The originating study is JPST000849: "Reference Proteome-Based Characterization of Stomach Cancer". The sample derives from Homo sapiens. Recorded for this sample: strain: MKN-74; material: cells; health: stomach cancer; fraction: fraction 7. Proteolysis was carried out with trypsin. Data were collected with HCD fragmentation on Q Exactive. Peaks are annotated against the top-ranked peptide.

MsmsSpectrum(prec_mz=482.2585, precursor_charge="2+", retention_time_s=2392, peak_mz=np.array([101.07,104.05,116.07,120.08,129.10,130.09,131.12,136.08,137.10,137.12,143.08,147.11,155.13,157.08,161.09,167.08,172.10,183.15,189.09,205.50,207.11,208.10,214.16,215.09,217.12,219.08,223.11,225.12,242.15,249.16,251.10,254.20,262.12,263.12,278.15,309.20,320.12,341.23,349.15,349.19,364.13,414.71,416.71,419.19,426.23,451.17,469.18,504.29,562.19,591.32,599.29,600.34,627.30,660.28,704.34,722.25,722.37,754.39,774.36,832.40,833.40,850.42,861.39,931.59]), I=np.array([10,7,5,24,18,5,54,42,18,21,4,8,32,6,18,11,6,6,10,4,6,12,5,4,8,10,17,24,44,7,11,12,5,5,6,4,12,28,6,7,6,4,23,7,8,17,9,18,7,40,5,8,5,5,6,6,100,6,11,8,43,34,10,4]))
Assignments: y(6) = 722.37, b(2) = 242.15, y(7)-NH3 = 833.40, imm Y = 136.08, y(5) = 591.32, y(7) = 850.42, y(1) = 155.13, y(3) = 341.23, b(2)-NH3 = 225.12, y(7)-H2O++ = 416.71, y(1)-H2O = 137.12, y(4) = 504.29, internal SY-CO = 223.11, y(2) = 254.20, internal SY = 251.10, imm Q = 101.07, internal MS = 219.08, internal MSYS = 469.18, imm M = 104.05, a(2) = 214.16
Peptide call: IQMSYSVK(+8)
P(correct): 99%
Other candidates: none in contention
Mods: a heavy SILAC label on K8
Molecular formula: C36[13C]6H70N8[15N]2O13S
Explained intensity: 57%
Protein match: Transmembrane 9 superfamily member 3 (TM9SF3, Q9HD45)
Location: 189-196
Organism: Homo sapiens
Neutral mass: 962.502 Da
Stretches of unproven order: none